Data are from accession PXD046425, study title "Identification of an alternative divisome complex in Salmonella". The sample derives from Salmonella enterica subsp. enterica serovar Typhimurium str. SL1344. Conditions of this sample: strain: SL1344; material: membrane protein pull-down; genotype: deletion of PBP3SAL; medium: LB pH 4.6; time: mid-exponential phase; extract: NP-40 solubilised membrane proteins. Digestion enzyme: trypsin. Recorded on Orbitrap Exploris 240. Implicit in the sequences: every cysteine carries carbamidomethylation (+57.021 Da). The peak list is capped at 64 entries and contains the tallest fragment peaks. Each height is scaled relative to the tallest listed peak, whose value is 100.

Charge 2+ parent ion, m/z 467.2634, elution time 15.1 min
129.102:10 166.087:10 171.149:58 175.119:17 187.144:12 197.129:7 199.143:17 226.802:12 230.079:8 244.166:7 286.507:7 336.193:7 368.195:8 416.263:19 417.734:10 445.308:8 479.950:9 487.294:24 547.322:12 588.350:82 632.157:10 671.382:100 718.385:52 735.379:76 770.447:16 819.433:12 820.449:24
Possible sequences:
1) VVM(+15.99)TALQR | secure
Chemical formula: C39H72N12O12S; Monoisotopic mass: 932.5113 Da; Bonds covered: 6 of 7; Precursor neutral mass: 932.512 Da; Order not shown by the fragments: L6-Q7
Ions assigned: a2+ at 171.149 | y1+ at 175.119 | b2+ at 199.143 | y6-CH4SO++ at 336.193 | y6++ at 368.195 | y3+ at 416.263 | y7++ at 417.734 | y4+ at 487.294 | y5+ at 588.350 | y6-CH4SO+ at 671.382 | y6+ at 735.379 | y7-CH4SO+ at 770.447